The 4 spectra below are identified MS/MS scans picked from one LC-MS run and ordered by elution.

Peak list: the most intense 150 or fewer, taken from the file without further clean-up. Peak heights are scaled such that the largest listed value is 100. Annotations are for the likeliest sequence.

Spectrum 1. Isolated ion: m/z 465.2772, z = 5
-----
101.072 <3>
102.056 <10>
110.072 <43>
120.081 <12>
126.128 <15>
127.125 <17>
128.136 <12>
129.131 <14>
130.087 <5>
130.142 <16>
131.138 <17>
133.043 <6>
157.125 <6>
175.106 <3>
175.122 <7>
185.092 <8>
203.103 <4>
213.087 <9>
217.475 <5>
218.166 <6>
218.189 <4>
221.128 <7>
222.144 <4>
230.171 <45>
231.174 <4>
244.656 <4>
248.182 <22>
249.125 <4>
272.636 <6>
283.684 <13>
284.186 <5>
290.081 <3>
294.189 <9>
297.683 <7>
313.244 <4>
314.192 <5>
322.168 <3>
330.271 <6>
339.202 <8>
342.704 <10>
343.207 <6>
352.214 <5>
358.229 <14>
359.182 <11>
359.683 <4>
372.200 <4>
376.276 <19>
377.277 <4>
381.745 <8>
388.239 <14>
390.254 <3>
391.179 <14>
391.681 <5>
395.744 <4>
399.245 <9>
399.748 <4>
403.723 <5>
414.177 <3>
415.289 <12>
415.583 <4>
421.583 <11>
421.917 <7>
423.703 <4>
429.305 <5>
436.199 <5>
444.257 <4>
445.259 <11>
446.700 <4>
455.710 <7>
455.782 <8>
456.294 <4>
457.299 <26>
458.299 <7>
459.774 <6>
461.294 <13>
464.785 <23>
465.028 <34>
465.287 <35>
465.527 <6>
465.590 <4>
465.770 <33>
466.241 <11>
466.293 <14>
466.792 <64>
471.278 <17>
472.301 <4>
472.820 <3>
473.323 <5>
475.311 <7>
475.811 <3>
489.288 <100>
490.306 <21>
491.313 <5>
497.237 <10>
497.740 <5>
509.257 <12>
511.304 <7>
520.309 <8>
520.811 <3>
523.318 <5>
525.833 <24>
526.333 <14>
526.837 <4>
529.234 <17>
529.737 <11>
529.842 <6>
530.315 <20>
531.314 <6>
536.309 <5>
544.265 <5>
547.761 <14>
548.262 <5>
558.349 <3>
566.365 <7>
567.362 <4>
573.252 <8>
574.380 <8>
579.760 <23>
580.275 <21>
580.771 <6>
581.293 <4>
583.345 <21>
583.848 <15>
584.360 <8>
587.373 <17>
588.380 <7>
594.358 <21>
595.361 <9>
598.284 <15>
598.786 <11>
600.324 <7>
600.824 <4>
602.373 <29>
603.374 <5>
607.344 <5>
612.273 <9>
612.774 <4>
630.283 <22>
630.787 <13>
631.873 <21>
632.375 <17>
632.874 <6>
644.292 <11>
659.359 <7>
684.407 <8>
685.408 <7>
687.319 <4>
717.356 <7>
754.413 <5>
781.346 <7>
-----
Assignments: 101.07 imm(Q), 110.07 imm(H), 126.13 reporter, 127.13 reporter, 128.14 reporter, 129.13 reporter, 130.14 reporter, 131.14 reporter, 230.17 tag ion, 231.17 tag ion isotope, 294.19 y3++, 339.20 b5++, 376.28 y1, 377.28 y1 isotope, 395.74 b6++, 459.77 b7++, 472.82 y4++, 523.32 b3, 529.84 y5++, 587.37 y3, 588.38 y3 isotope
Proposed sequence: (tmt)-VHGPGIQSGTTNK(tmt)PNK(tmt)
Confidence in the match: 90%
Mods: a TMT 6/10/11-plex tag on the N-terminus, a TMT 6/10/11-plex tag on K13 and a TMT 6/10/11-plex tag on K16
Molecular formula: C93[13C]12H175N26[15N]3O29
Calculated mass: 2321.3424 Da
Backbone bonds with an ion: 8 of 15
Further peaks fit a co-eluting peptide: (tmt)-TGTITTFEHAHNM(ox)R [z=4] - 388.24 b2, 436.20 y3, 489.29 b3, 602.37 b4, 644.29 y5

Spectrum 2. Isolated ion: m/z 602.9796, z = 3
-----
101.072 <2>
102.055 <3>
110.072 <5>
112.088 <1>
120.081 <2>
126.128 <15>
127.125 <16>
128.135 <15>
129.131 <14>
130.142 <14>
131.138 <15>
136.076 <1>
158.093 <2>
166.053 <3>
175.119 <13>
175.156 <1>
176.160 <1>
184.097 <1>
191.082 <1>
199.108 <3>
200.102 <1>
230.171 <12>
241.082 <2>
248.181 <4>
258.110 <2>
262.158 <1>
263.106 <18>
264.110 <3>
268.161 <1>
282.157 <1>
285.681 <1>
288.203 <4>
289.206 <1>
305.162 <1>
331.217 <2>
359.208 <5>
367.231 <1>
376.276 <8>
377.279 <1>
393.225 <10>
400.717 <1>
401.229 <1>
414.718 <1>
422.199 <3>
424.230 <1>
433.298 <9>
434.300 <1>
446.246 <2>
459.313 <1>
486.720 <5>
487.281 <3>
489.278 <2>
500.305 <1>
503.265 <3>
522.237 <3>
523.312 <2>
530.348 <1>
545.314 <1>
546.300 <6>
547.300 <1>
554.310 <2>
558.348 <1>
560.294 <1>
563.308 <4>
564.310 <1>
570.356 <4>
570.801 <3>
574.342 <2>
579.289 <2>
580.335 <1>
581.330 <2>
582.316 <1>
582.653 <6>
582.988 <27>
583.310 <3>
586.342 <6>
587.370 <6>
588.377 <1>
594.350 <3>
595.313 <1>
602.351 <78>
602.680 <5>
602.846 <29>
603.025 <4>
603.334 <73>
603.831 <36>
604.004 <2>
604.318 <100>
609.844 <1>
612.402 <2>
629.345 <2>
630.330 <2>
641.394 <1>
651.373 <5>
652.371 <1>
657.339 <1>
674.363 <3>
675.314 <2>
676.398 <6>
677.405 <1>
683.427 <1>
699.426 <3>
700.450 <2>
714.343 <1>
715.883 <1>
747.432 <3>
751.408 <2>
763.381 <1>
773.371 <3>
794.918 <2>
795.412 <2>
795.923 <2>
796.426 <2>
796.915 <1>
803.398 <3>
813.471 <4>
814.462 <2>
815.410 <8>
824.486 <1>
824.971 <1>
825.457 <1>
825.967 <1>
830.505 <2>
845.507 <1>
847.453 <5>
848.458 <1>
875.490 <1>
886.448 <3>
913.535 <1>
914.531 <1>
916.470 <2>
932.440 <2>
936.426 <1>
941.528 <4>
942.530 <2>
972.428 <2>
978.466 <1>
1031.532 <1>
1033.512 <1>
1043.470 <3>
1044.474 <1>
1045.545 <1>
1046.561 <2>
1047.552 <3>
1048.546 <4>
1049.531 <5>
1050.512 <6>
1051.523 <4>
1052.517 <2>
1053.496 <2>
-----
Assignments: 102.06 imm(E), 110.07 imm(H), 126.13 reporter, 127.13 reporter, 128.14 reporter, 129.13 reporter, 130.14 reporter, 131.14 reporter, 230.17 tag ion, 262.16 y2++, 367.23 b1, 376.28 y1, 377.28 y1 isotope, 422.20 b5++, 459.31 y2-CH4SO, 486.72 b6++, 522.24 b7++, 523.31 y2, 530.35 y3-CH4SO, 583.31 b3, 587.37 y4-CH4SO, 588.38 y4-CH4SO isotope, 594.35 y3, 651.37 y4, 652.37 y4 isotope, 714.34 b4, 747.43 y5-NH3, 972.43 b6, 1043.47 b7, 1044.47 b7 isotope
Proposed sequence: (tmt)-HSEMEEAIGAM(ox)K(tmt)
Confidence in the match: 90%
Mods: a TMT 6/10/11-plex tag on the N-terminus, oxidation on M11 and a TMT 6/10/11-plex tag on K12
Molecular formula: C70[13C]8H129N17[15N]2O25S2
Calculated mass: 1805.9058 Da
Backbone bonds with an ion: 10 of 11

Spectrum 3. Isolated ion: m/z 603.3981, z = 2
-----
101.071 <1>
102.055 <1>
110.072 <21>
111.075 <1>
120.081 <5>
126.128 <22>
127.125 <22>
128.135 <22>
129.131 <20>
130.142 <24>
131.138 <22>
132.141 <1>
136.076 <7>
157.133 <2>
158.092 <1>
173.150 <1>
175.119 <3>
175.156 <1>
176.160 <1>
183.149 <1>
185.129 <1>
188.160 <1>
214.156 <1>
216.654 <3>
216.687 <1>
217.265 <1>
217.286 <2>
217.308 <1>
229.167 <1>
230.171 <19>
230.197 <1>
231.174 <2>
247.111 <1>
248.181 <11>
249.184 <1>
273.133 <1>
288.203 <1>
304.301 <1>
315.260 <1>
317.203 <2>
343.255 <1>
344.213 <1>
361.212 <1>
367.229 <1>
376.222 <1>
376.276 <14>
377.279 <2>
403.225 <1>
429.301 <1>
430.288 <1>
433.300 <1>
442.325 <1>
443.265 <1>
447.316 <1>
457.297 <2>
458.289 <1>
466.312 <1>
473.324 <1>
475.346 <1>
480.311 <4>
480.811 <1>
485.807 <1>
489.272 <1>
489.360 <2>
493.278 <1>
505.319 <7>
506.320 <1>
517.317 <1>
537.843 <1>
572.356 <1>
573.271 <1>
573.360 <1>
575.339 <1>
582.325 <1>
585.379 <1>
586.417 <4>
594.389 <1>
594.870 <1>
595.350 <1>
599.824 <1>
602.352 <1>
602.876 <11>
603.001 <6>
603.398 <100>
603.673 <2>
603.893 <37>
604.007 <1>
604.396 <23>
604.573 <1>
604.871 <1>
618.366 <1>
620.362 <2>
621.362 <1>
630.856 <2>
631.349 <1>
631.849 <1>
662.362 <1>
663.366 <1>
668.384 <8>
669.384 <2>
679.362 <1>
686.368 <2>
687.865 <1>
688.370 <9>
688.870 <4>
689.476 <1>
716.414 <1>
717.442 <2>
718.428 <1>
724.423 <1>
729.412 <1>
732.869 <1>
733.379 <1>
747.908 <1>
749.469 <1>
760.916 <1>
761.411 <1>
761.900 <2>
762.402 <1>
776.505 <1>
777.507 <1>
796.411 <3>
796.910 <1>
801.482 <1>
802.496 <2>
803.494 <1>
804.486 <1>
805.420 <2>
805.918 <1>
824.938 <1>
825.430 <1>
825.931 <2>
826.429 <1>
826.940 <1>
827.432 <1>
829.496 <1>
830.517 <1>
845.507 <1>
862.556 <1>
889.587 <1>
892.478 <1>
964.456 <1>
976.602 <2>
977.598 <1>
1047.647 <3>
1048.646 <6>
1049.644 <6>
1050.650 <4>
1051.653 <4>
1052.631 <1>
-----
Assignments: 126.13 reporter, 127.13 reporter, 128.14 reporter, 129.13 reporter, 130.14 reporter, 131.14 reporter, 132.14 reporter isotope, 230.17 tag ion, 231.17 tag ion isotope, 317.20 b1, 376.28 y1, 377.28 y1 isotope, 430.29 b2, 489.36 y2, 517.32 b3, 594.39 parent-H2O++, 603.40 parent++, 618.37 b4, 689.48 y4, 717.44 b5, 776.51 y5, 777.51 y5 isotope, 830.52 b6, 889.59 y6
Proposed sequence: (tmt)-SLSTVLK(tmt)
Confidence in the match: 90%
Mods: a TMT 6/10/11-plex tag on the N-terminus and a TMT 6/10/11-plex tag on K7
Molecular formula: C49[13C]8H102N10[15N]2O15
Calculated mass: 1204.7797 Da
Backbone bonds with an ion: 6 of 6

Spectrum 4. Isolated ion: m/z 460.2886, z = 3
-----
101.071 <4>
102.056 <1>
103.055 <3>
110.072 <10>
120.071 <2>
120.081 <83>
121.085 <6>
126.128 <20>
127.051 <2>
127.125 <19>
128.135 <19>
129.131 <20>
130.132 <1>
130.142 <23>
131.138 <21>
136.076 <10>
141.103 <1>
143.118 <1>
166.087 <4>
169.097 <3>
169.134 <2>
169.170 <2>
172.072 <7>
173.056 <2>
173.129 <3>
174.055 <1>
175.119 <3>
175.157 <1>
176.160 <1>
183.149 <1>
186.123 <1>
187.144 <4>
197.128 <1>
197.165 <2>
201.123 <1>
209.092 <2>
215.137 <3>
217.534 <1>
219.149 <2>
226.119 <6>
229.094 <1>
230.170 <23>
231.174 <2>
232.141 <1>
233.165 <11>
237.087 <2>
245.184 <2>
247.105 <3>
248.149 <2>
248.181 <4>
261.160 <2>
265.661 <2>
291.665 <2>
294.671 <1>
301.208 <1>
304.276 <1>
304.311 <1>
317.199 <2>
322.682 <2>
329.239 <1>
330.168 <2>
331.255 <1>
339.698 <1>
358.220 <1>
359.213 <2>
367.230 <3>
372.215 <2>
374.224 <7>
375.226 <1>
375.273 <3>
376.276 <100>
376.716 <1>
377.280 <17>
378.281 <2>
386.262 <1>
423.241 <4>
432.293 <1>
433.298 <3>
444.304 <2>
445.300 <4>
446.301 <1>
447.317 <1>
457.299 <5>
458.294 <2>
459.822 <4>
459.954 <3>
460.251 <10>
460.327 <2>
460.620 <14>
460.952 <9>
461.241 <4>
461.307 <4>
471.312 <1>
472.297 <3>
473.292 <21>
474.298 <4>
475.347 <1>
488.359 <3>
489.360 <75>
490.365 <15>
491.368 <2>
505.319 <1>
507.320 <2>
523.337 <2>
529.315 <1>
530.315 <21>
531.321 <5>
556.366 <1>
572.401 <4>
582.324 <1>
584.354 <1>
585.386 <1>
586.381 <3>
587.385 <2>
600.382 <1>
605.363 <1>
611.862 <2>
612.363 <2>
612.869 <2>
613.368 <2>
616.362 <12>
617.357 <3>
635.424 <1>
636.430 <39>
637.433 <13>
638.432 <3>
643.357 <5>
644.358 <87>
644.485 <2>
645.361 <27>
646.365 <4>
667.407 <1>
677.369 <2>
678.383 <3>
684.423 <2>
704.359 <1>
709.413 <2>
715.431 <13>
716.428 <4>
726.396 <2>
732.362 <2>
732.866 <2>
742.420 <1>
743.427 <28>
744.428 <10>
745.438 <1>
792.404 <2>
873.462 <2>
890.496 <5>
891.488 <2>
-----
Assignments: 120.08 imm(F), 121.09 imm(F) isotope, 126.13 reporter, 127.13 reporter, 128.14 reporter, 129.13 reporter, 130.13 reporter, 130.14 reporter, 131.14 reporter, 172.07 internal-GN, 230.17 tag ion, 231.17 tag ion isotope, 233.17 internal-FI-CO, 245.18 y2++, 261.16 internal-FI, 317.20 b1, 374.22 b2, 375.23 b2 isotope, 376.28 y1, 377.28 y1 isotope, 378.28 y1 2nd isotope, 445.30 a3, 446.30 a3 isotope, 473.29 b3, 474.30 b3 isotope, 489.36 y2, 490.37 y2 isotope, 491.37 y2 2nd isotope, 530.32 b4, 531.32 b4 isotope, 616.36 a5, 636.43 y3, 637.43 y3 isotope, 638.43 y3 2nd isotope, 644.36 b5, 645.36 b5 isotope, 646.37 b5 2nd isotope, 715.43 a6, 716.43 a6 isotope, 726.40 b6-NH3, 743.43 b6, 744.43 b6 isotope, 745.44 b6 2nd isotope, 873.46 b7-NH3, 890.50 b7
Proposed sequence: (tmt)-SGVGNVFIK(tmt)
Confidence in the match: 99%
Mods: a TMT 6/10/11-plex tag on the N-terminus and a TMT 6/10/11-plex tag on K9
Molecular formula: C58[13C]8H109N13[15N]2O16
Calculated mass: 1377.8386 Da
Backbone bonds with an ion: 8 of 8

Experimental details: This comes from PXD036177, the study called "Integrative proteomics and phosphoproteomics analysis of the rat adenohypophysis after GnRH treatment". The specimen is from Rattus norvegicus. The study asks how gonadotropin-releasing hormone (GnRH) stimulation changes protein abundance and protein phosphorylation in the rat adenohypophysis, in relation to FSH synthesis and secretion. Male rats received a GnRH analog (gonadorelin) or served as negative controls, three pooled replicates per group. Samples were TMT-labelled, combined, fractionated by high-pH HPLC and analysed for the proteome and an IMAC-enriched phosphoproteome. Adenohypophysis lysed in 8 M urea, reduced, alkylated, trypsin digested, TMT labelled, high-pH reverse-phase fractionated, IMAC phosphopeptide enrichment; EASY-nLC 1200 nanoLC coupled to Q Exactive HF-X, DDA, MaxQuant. Recorded for this sample: material: adenohypophysis; multiplexed conditions: negative control and GnRH (gonadorelin) treated. enzyme=trypsin. Fragmentation | HCD.